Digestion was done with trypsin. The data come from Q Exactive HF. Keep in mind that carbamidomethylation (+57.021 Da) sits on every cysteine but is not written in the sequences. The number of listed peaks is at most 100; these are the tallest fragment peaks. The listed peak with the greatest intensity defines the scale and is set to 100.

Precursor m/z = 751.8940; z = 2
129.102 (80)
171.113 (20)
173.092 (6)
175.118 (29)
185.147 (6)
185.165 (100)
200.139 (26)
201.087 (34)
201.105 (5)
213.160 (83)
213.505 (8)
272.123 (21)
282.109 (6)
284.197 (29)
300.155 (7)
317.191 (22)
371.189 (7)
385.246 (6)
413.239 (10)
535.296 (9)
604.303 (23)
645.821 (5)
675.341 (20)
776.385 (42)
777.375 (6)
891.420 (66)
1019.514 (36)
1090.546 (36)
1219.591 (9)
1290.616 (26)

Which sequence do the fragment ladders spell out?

The precursor, m/z 751.8940 with charge state 2+, has neutral mass 1501.773 Da.

y series, reading in from the C-terminus, initial value water plus a proton (19.018):
y1 175.118: +156.100 = R
y3 317.191: +142.073 = perhaps A + A
y? 604.303: +287.112 = perhaps T + W (order unknown)
y? 675.341: +71.038 = A
y? 776.385: +101.044 = T
y? 891.420: +115.035 = D
y? 1019.514: +128.094 = K
y? 1090.546: +71.032 = A
y? 1219.591: +129.045 = E
y? 1290.616: +71.025 = A
Going from the last y ion to the whole peptide (MH+): 212.16 = perhaps L/I + V (order unknown)

Take a proton (1.007) as the start and read the b series from the N-terminus:
b2 213.160: +212.153 = perhaps L/I + V (order unknown)
b3 284.197: +71.037 = A
b4 413.239: +129.042 = E

Together the steps give {212.153}AEAKDTA{287.112}{142.073}R, with each open stretch written as its mass.

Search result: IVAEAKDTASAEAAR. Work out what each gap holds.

Gap 212.153 -> IV (212.152)
Gap 287.112 -> SAE (287.112)
Gap 142.073 -> AA (142.074)
Peptide mass: 1501.774 Da (calculated).

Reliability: 0.99
Peaks accounted for:
y1 175.118
y3 317.191
y6 604.303
y7 675.341
y8 776.385
y9 891.420
y10 1019.514
y11 1090.546
y12 1219.591
y13 1290.616
y13²⁺ 645.821
b2 213.160
b3 284.197
b4 413.239
a2 185.165
a4 385.246
internal VA 171.113
internal TA 173.092
internal AK 200.139
internal AE 201.087
internal AEA 272.123
internal VAE 300.155
internal VAEA 371.189